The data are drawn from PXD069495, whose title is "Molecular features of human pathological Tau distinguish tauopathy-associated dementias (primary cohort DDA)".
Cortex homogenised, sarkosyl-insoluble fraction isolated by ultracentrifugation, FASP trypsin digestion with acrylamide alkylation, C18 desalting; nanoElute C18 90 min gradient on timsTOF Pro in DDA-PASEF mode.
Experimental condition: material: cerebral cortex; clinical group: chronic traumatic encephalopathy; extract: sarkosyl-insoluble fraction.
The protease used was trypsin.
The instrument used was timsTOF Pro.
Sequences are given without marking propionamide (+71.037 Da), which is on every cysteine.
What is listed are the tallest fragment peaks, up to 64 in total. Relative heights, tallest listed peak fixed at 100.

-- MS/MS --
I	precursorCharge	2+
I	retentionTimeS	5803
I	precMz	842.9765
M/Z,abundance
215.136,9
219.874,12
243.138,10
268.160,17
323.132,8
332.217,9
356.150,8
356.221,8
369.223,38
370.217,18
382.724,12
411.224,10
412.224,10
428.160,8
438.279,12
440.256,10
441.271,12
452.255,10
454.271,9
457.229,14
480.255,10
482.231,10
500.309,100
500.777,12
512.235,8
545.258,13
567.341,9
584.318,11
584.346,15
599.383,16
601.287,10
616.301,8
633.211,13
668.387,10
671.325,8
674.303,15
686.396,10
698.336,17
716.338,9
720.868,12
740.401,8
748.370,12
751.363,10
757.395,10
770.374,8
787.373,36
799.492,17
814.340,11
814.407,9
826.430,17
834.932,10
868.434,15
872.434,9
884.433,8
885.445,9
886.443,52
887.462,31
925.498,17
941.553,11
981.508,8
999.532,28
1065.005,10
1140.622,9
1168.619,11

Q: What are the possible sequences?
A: IEVSTDAAVLSVPAVTL
Est. probability: 99%

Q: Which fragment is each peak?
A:
y(3)	332.217
y(5)	500.309
y(6)	599.383
y(7)	686.396
y(8)	799.492
b(2)	243.138
b(7)	716.338
b(8)	787.373
b(9)	886.443
b(10)	999.532
y(7)-H2O	668.387
b(4)-H2O	411.224
b(7)-H2O	698.336
b(9)-H2O	868.434
b(10)-H2O	981.508
a(2)	215.136

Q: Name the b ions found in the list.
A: b2, b7, b8, b9 and b10.